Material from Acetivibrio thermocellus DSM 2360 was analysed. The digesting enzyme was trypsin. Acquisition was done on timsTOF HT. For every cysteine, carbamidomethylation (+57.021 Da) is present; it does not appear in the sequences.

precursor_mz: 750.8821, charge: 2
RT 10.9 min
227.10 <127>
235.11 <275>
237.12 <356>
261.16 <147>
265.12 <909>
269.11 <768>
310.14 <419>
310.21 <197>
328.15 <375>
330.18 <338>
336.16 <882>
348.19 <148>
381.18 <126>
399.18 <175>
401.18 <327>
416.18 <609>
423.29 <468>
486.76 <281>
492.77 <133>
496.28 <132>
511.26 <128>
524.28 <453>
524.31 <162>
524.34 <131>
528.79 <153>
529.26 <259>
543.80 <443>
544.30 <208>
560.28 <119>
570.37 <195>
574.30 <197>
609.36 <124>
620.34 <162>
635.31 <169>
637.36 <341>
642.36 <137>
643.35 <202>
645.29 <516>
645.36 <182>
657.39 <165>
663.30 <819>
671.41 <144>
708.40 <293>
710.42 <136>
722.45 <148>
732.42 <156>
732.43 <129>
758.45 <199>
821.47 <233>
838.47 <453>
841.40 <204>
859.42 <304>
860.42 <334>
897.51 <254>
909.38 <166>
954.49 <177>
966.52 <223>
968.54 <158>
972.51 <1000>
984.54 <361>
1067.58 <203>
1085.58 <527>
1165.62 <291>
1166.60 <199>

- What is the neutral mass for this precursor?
  Result 1499.750 Da; calc: (m/z − 1.00728) × 2.

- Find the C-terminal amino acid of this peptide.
  The residue is tyrosine (Y).

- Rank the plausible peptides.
  TYAPETPVLLFSY
Reliability: 99%

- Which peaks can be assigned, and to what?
  972.51  b9
265.12  b2
336.16  b3
663.30  b6
269.11  y2
416.18  y3
1085.58  b10
645.29  b6-H2O
838.47  y7
524.28  int. PETPV
310.14  int. PET-H2O
328.15  int. PET
237.12  a2
637.36  int. PETPVL
859.42  b8
1165.62  y10
235.11  int. YA
529.26  y4
841.40  b8-H2O
1067.58  b10-H2O
310.21  int. PVL
570.37  int. PVLLF
954.49  b9-H2O
635.31  a6
348.19  int. LFS
261.16  int. LF
642.36  y5
511.26  y4-H2O
227.10  int. PE

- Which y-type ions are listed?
  y2, y3, y4, y5, y7 and y10.

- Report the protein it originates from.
  Carbohydrate binding family 6 (Cthe_2193, A3DHG6), residues 202 to 214.